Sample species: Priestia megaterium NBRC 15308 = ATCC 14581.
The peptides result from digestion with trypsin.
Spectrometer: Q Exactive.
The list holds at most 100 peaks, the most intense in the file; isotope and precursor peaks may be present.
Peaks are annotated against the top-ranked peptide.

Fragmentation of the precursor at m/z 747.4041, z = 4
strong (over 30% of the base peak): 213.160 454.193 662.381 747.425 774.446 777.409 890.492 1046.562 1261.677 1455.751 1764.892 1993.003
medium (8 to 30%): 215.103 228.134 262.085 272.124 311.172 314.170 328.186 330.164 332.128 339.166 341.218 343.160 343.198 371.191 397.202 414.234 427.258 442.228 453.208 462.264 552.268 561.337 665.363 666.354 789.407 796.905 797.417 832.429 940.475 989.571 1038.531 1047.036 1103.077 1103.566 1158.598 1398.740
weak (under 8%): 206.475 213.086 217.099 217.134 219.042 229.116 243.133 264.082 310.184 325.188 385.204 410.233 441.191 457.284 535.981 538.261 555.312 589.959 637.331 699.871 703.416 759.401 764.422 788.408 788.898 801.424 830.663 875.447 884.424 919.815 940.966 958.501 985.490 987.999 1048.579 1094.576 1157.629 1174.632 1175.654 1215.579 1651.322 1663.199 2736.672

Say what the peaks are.
b(2)+ 213.160, internal VD 215.103, internal VQ 228.134, internal ID 229.116, internal GVD 272.124, internal VDV 314.170, internal DVI 328.186, internal IDT 330.164, b(3)+ 341.218, internal AGVD 343.160, internal GVDV 371.191, internal VDVI 427.258, y(4)+ 462.264, y(5)+ 561.337, y(6)+ 662.381, b(7)-H2O+ 665.363, b(7)-NH3+ 666.354, y(13)++ 699.871, y(7)-H2O+ 759.401, b(8)-H2O+ 764.422, y(7)+ 777.409, y(15)-NH3++ 788.408, y(15)++ 796.905, y(16)++ 832.429, y(8)+ 890.492, y(18)++ 940.475, y(28)+++ 958.501, y(19)-H2O++ 987.999, y(9)+ 989.571, y(20)++ 1046.562, y(21)-NH3++ 1094.576, y(21)++ 1103.077, y(11)-NH3+ 1157.629, y(11)+ 1174.632, y(12)+ 1261.677, y(13)+ 1398.740, y(14)+ 1455.751, y(17)+ 1764.892, y(19)+ 1993.003

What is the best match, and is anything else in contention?
1. LVQAGVDVIVIDTAHGHSQGVLDTVSSIR, 99%

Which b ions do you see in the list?
b2 and b3.

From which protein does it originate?
Inosine-5'-monophosphate dehydrogenase (guaB, A0A0B6AHX8), residues 240 to 268.